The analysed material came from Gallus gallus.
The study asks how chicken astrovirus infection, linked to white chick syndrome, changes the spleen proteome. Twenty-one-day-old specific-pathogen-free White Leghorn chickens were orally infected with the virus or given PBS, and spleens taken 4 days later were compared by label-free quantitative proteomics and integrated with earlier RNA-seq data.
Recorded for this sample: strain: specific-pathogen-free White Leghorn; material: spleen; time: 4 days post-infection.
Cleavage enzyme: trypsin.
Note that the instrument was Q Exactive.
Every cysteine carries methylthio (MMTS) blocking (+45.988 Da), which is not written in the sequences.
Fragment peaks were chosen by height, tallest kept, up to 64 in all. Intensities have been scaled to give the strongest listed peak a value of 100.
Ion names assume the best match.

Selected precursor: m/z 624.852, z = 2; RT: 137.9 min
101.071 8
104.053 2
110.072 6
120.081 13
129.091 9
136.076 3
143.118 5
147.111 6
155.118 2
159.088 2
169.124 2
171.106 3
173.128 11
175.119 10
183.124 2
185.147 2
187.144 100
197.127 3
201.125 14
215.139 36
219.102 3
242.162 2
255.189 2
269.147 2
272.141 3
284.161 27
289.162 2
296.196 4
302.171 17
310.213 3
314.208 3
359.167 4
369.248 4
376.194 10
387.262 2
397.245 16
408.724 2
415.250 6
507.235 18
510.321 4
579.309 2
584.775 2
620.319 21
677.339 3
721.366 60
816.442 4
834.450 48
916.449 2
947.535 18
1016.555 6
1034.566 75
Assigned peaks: a2 = 187.144 | y9 = 1034.566 | y6 = 721.366 | y7 = 834.450 | b2 = 215.139 | b3-H2O = 284.161 | y5 = 620.319 | y8 = 947.535 | y4 = 507.235 | b3 = 302.171 | b4-H2O = 397.245 | int(LS) = 201.125 | int(LS-CO) = 173.128 | y3 = 376.194 | y1 = 175.119 | y9-H2O = 1016.555 | y7-H2O = 816.442 | int(LSL-H2O) = 296.196 | y3-NH3 = 359.167 | b2-H2O = 197.127 | int(LSL) = 314.208 | y2 = 289.162 | y7-H2O^2 = 408.724 | Imm-M = 104.053
Likeliest peptide: TLSLLTLMSNR
Probability correct: 0.99
Molecular formula: C53H97N15O17S; Calculated mass: 1247.6908 Da